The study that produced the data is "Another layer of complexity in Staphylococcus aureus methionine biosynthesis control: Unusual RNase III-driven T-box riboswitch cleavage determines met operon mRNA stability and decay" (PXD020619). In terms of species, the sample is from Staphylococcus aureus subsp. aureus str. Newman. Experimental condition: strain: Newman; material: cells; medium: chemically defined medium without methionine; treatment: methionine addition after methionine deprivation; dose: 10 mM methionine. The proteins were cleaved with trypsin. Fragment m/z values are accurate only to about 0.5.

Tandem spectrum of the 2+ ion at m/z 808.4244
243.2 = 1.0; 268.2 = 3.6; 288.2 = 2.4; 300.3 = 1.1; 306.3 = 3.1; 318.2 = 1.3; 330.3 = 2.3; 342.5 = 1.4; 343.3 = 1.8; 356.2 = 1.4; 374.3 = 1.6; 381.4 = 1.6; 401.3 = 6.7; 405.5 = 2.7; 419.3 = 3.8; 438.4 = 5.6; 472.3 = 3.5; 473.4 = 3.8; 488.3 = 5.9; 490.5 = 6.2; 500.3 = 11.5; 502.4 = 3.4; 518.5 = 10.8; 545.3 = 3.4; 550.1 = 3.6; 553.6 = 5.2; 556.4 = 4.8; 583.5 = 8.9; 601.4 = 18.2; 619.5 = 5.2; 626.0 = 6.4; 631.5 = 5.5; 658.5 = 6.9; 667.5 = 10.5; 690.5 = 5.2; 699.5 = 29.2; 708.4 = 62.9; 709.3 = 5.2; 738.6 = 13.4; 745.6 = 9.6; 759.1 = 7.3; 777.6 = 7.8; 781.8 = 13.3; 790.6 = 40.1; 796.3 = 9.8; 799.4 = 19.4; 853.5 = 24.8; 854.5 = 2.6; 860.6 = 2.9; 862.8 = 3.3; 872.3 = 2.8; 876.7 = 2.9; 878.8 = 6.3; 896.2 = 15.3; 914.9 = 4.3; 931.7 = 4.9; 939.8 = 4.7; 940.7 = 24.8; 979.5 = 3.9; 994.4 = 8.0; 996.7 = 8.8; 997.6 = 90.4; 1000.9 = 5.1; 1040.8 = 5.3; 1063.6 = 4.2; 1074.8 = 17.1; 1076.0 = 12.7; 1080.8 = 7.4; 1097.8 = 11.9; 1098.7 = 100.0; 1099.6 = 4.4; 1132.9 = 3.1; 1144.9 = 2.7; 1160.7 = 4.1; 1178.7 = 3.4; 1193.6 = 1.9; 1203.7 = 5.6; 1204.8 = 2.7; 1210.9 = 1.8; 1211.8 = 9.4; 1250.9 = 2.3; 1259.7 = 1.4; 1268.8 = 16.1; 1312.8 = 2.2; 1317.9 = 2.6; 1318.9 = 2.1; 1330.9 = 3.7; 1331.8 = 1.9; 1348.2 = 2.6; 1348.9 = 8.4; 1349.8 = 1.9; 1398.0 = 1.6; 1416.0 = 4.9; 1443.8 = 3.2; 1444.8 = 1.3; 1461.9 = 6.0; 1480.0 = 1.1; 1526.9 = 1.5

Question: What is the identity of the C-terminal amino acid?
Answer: Lysine, K.

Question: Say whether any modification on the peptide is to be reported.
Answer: Yes, report a heavy SILAC label on K16.

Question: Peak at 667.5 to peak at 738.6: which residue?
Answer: Observed difference: 71.1. Matching residue: alanine (A). Residue mass: 71.0.

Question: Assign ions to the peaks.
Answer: 268.2 [y2]; 381.4 [y3]; 438.4 [y4]; 553.6 [y5]; 667.5 [y6]; 738.6 [y7]; 853.5 [y8]; 940.7 [y9]; 997.6 [y10]; 1098.7 [y11]; 550.1 [y11 2+]; 1211.8 [y12]; 1268.8 [y13]; 708.4 [y14 2+]; 759.1 [y15 2+]; 405.5 [b4]; 518.5 [b5]; 619.5 [b6]; 1063.6 [b11]; 1178.7 [b12]; 1348.9 [b14]; 1461.9 [b15]; 699.5 [y14-H2O 2+]; 330.3 [b3-H2O]; 500.3 [b5-H2O]; 601.4 [b6-H2O]; 658.5 [b7-H2O]; 745.6 [b8-H2O]; 860.6 [b9-H2O]; 931.7 [b10-H2O]; 1160.7 [b12-H2O]; 1330.9 [b14-H2O]; 1443.8 [b15-H2O]; 799.4 [prec-H2O 2+]; 854.5 [y8 iso1]; 1099.6 [y11 iso1]; 1349.8 [b14 iso1]

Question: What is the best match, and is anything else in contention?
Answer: VTFGLTGSDANDGIIK[+8.0142]
ID confidence: very strong

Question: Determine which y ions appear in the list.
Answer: y2, y3, y4, y5, y6, y7, y8, y9, y10, y11, y12, y13, y14 and y15.

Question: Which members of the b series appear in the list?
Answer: b4, b5, b6, b11, b12, b14 and b15.

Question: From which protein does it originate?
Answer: (S)-3-amino-2-methylpropionate transaminase (NWMN_2501, A0A0H3KF96), residues 118 to 133.